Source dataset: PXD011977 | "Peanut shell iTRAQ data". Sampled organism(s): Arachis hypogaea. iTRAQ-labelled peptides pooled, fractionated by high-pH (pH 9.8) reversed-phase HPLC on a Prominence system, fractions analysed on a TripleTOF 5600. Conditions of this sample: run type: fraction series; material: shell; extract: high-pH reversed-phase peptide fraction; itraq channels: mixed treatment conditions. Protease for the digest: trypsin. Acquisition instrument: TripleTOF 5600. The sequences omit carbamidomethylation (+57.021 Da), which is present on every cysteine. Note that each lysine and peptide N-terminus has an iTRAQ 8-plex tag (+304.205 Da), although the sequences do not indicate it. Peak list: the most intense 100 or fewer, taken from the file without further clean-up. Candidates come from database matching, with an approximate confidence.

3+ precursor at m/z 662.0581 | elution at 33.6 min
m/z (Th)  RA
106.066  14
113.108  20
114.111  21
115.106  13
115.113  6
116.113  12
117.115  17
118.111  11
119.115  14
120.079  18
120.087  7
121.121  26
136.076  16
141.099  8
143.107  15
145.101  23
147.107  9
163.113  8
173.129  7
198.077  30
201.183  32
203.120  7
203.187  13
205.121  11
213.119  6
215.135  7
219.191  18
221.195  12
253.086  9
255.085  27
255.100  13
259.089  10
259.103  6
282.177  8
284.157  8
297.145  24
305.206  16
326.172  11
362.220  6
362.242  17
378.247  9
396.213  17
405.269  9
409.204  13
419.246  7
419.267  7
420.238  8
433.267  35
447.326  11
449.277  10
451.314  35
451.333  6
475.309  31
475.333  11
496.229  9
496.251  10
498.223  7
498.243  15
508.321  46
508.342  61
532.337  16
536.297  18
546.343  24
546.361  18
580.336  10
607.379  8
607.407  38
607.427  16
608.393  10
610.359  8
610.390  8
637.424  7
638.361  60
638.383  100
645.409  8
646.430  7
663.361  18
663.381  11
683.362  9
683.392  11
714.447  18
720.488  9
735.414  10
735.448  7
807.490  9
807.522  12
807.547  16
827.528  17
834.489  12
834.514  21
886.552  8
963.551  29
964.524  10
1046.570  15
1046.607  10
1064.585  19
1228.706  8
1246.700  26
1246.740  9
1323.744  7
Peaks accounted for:
m/z 451.314: y1 +K
m/z 508.342: y2 +G
m/z 607.407: y3 +V
m/z 720.488: y4 +I
m/z 807.522: y5 +S
m/z 475.309: b2 +GL
m/z 638.383: b3 +Y
m/z 735.448: b4 +P
m/z 834.514: b5 +V
m/z 963.551: b6 +E
m/z 1064.585: b7 +T
m/z 1046.570: b7-H2O
m/z 1246.700: b9-H2O
m/z 447.326: a2
m/z 610.390: a3
m/z 326.172: internal PVE
m/z 136.076: immonium Y
m/z 113.108: reporter ion
m/z 114.111: reporter ion
m/z 115.106: reporter ion
m/z 115.113: reporter ion
m/z 116.113: reporter ion
m/z 117.115: reporter ion
m/z 118.111: reporter ion
m/z 119.115: reporter ion
m/z 121.121: reporter ion
Peptide: GLYPVETISIVGK (0.99)
Molecular formula: C78[13C]14H154N20[15N]2O25
Mass error: -17.2 ppm
Matched intensity: 37%
Bonds covered: 11 of 12
Precursor neutral mass: 1983.152 Da